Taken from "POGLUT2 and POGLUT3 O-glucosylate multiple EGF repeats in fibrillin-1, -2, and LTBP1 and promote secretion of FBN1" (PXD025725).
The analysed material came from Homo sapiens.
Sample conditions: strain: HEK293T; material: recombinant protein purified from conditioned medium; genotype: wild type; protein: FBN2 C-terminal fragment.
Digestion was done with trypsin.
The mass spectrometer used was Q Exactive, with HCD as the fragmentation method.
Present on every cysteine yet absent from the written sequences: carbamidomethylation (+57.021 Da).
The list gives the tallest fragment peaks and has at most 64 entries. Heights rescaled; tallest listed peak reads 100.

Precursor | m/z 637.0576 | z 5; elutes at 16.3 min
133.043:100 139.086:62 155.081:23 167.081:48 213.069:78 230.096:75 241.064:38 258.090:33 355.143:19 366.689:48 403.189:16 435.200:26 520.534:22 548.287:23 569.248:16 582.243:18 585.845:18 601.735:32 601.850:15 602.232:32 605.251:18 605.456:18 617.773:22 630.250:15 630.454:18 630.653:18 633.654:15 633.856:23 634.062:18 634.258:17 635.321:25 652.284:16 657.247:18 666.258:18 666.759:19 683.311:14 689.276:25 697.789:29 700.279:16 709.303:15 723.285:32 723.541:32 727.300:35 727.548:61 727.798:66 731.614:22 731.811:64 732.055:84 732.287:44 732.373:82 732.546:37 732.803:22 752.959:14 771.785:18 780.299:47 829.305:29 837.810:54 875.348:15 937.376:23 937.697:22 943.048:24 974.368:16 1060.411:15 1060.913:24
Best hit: CPPGFTQHHTACIDNNECGSQPSLCGAK plus a calcium ion in place of two protons (+37.947 Da), site not determined, highly likely, 90%
Neutral mass: 3180.252 Da
Peak identities: 133.043 = a1, 732.373 = y7, 230.096 = a2, 837.810 = y15²⁺, 366.689 = y7²⁺, 780.299 = y14²⁺, 258.090 = b2, 723.285 = y13²⁺, 829.305 = y15-NH3²⁺, 697.789 = b12²⁺, 435.200 = y4, 635.321 = y6, 689.276 = b12-NH3²⁺, 1060.913 = y19²⁺ 13C, 943.048 = y25³⁺, 155.081 = int(PG), 548.287 = y5, 633.856 = precursor-NH3⁵⁺ 13C, 617.773 = b11²⁺, 666.759 = y12²⁺ 13C, 355.143 = b3, 666.258 = y12²⁺, 657.247 = y12-H2O²⁺, 634.062 = precursor-NH3⁵⁺ 13C2, 771.785 = y14-NH3²⁺, 634.258 = precursor-NH3⁵⁺ 13C3, 974.368 = y17²⁺, 633.654 = precursor-NH3⁵⁺, 1060.411 = y19²⁺, 752.959 = y20³⁺